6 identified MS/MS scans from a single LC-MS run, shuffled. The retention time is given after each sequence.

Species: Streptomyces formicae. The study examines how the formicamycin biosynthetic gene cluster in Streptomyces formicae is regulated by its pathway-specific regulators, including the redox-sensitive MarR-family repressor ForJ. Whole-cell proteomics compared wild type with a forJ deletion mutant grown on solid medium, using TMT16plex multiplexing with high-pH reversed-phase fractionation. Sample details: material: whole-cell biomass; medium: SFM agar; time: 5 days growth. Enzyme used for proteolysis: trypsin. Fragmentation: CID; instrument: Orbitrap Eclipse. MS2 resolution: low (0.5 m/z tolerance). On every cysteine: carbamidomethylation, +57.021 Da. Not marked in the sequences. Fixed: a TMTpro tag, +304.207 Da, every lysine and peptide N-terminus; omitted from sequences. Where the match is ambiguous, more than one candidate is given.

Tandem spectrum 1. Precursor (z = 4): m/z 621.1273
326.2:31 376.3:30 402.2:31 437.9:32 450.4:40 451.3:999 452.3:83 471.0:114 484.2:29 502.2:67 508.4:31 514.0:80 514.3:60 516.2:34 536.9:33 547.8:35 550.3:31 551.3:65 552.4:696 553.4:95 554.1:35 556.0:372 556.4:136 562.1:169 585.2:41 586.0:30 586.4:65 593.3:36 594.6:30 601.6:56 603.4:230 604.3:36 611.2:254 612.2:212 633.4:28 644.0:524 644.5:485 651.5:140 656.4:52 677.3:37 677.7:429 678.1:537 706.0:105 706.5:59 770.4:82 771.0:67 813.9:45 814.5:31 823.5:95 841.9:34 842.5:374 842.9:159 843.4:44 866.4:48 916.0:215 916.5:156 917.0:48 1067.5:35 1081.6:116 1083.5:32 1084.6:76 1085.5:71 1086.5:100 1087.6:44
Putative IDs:
1) KYIANLVESGFVTK | 0.99
Assigned peaks:
- 451.3: y1+
- 452.3: y1+ 13C
- 552.4: y2+
- 553.4: y2+ 13C
- 651.5: y3+
- 706.0: b7++
- 770.4: b8++
- 842.5: b10++
- 916.0: b11++
- 1084.6: b4+
tR = 89.0 min

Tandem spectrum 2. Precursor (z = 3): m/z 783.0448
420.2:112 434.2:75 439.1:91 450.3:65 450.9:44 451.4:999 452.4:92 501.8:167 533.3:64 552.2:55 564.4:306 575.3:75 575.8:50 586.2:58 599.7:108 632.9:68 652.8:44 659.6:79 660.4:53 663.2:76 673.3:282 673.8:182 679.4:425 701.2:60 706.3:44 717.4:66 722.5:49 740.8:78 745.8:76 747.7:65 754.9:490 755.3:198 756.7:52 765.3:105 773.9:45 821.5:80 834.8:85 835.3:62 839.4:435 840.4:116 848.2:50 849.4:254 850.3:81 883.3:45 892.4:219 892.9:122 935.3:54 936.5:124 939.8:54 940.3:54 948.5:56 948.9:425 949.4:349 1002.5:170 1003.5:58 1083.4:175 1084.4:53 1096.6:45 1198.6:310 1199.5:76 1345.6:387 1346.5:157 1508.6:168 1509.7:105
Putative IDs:
1) EGGDWSFDFYCDLK | 0.99
Assigned peaks:
- 420.2: y4++
- 434.2: b1+
- 451.4: y1+
- 452.4: y1+ 13C
- 501.8: y5++
- 533.3: b7-H2O++
- 564.4: y2+
- 575.3: y6++
- 599.7: b8++
- 632.9: y7++
- 663.2: b4+
- 673.3: b9++
- 679.4: y3+
- 706.3: y8++
- 745.8: b10-H2O++
- 754.9: b10++
- 821.5: y4-H2O+ or a5+
- 834.8: b11++
- 839.4: y4+
- 840.4: y4+ 13C
- 849.4: b5+
- 850.3: b5+ 13C
- 883.3: b12-H2O++
- 892.4: b12++
- 936.5: b6+
- 948.5: y13-H2O++
- 948.9: b13++
- 1002.5: y5+
- 1003.5: y5+ 13C
- 1083.4: b7+
- 1084.4: b7+ 13C
- 1198.6: b8+
- 1199.5: b8+ 13C
- 1345.6: b9+
- 1346.5: b9+ 13C
- 1508.6: b10+
- 1509.7: b10+ 13C
tR = 93.4 min

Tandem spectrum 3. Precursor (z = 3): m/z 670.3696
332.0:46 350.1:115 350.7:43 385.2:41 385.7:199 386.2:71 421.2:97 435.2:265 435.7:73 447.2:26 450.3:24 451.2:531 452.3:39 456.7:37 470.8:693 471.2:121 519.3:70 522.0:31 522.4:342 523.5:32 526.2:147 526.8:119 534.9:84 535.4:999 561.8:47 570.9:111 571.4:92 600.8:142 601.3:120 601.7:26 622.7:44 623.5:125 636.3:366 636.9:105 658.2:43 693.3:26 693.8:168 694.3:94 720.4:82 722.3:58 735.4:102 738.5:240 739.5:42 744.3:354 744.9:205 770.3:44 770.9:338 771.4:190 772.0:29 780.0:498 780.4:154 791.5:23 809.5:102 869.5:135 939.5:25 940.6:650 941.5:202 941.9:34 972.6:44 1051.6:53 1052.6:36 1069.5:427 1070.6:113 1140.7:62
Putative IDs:
1) HAADAVAPYADTAK | 0.99
Assigned peaks:
- 385.7: b5++
- 435.2: b6++
- 451.2: y1+
- 452.3: y1+ 13C
- 470.8: b7++
- 519.3: b8++
- 522.4: y2+
- 523.5: y2+ 13C
- 535.4: y7++
- 570.9: y8++
- 600.8: b9++
- 623.5: y3+
- 636.3: b10++
- 693.8: b11++
- 720.4: y4-H2O+
- 735.4: b12-H2O++
- 738.5: y4+
- 739.5: y4+ 13C
- 744.3: b12++
- 770.9: b13-H2O++
- 780.0: b13++
- 791.5: y5-H2O+
- 809.5: y5+
- 869.5: b6+
- 940.6: b7+
- 941.5: b7+ 13C
- 972.6: y6+
- 1051.6: y7-H2O+
- 1069.5: y7+
- 1070.6: y7+ 13C
- 1140.7: y8+
tR = 53.4 min

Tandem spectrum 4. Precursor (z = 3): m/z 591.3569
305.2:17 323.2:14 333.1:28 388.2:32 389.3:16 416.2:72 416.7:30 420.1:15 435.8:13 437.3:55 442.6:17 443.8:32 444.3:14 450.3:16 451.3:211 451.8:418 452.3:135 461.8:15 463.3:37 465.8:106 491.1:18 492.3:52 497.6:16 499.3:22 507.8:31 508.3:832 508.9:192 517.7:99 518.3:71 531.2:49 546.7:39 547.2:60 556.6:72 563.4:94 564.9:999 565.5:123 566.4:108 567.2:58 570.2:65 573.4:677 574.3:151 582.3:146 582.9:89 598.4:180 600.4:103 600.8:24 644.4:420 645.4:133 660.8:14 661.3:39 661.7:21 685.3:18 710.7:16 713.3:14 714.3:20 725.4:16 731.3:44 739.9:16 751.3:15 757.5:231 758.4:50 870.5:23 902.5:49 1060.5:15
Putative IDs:
1) VVAAGEALLAPTVTR | 0.99
Assigned peaks:
- 451.8: b7++
- 499.3: b8-H2O++
- 508.3: b8++
- 573.4: y5+
- 644.4: y6+
- 757.5: y7+
- 758.4: y7+ 13C
- 870.5: y8+
- 902.5: b7+
tR = 85.4 min

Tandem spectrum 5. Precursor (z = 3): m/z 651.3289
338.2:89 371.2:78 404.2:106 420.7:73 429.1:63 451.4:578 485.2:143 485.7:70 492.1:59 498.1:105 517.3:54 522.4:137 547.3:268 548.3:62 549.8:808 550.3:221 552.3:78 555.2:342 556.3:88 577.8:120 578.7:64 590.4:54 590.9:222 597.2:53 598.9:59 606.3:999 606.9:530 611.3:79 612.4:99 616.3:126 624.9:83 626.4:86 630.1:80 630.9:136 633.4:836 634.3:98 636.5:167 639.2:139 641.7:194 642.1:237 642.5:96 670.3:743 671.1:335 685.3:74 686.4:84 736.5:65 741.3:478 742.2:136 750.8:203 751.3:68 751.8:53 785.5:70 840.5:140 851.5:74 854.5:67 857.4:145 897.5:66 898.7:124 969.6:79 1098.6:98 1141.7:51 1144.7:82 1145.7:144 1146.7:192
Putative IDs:
1) ELPPVEELADGCYR | 0.99
Assigned peaks:
- 338.2: y2+
- 492.1: y8++
- 498.1: y3+
- 547.3: b2+
- 548.3: b2+ 13C
- 549.8: b7++
- 555.2: y4+
- 556.3: y4+ 13C
- 606.3: y10++ or b8++
- 616.3: a3+
- 626.4: b3-H2O+
- 642.1: b9++
- 670.3: y5+
- 671.1: y5+ 13C
- 741.3: y6+
- 742.2: y6+ 13C
- 750.8: y13-H2O++
- 840.5: b5+
- 854.5: y7+
- 969.6: b6+
- 1098.6: b7+
tR = 79.1 min

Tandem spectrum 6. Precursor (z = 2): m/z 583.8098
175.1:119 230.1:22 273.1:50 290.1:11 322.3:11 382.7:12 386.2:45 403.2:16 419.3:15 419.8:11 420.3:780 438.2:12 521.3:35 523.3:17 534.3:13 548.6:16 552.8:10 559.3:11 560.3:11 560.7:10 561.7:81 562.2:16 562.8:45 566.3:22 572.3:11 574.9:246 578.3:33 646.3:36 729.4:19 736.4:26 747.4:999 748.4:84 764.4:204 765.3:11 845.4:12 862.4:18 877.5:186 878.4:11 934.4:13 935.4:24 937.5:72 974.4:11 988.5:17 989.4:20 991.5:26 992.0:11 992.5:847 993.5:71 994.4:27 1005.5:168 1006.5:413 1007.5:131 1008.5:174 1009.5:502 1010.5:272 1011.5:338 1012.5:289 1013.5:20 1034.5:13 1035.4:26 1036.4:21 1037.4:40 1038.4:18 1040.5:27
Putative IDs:
1) DTGWLDR | 0.99
Assigned peaks:
- 175.1: y1+
- 273.1: y2-NH3+
- 386.2: y3-NH3+
- 420.3: b1+
- 521.3: b2+
- 574.9: prec-H2O++
- 578.3: b3+
- 646.3: y5+
- 736.4: a4+
- 747.4: y6+
- 748.4: y6+ 13C
- 764.4: b4+
- 765.3: b4+ 13C
- 877.5: b5+
- 878.4: b5+ 13C
- 992.5: b6+
- 993.5: b6+ 13C
tR = 60.6 min